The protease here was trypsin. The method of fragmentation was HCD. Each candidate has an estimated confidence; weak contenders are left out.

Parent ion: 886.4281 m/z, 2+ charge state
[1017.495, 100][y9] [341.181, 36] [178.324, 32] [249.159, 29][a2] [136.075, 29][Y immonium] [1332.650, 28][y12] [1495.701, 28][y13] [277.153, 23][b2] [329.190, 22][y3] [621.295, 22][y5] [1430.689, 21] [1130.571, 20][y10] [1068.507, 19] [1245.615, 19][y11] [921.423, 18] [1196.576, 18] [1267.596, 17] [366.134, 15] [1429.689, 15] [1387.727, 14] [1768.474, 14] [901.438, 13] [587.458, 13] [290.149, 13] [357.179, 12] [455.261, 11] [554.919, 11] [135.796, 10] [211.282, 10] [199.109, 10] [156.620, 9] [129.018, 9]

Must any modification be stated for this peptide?
No reportable modification.

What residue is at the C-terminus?
The residue is arginine (R).

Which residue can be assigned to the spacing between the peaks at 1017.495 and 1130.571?
It works out to 113.076, which fits leucine or isoleucine (L/I) (residue mass 113.084).

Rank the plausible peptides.
* YIYSDLPDALYEPGR (99%)

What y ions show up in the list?
y3, y5, y9, y10, y11, y12 and y13.

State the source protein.
Uncharacterized protein (AAT19DRAFT_10948, A0A2S9ZYJ2, Rhodotorula toruloides), residues 153 to 167; the same sequence is also encoded elsewhere (other genes: 1).

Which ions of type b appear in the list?
b2.